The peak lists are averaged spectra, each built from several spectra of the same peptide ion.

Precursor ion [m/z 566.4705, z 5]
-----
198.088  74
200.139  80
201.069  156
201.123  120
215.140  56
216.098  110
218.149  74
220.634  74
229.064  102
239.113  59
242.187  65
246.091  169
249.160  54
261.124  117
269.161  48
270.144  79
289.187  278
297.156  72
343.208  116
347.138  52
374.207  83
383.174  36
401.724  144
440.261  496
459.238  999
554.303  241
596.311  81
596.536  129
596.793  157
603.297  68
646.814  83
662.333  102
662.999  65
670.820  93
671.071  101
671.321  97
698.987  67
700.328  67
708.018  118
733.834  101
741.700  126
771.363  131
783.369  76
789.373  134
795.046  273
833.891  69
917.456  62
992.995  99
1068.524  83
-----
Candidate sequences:
1) MNTVC[Carbamidomethyl]THC[Carbamidomethyl]QAINRIPDDRIEDAAK	0.90
Calculated mass: 2827.3164 Da | Matched intensity: 47% | Species: Escherichia coli | Residues the ladder does not order: M1-N2, C8-D16, R18-D21, A23-K24
Labelled peaks: 459.238 y8^2, 289.187 y3, 795.046 y20^3, 246.091 b2, 401.724 y7^2, 741.700 y19^3, 201.123 y2-NH3, 708.018 y18^3, 216.098 internal-NT, 229.064 b2-NH3, 662.333 y17^3, 992.995 y17^2, 200.139 y2-H2O, 198.088 internal-NT-H2O, 218.149 y2, 239.113 internal-TH, 347.138 b3

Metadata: Species: Escherichia coli. Fragmented using HCD.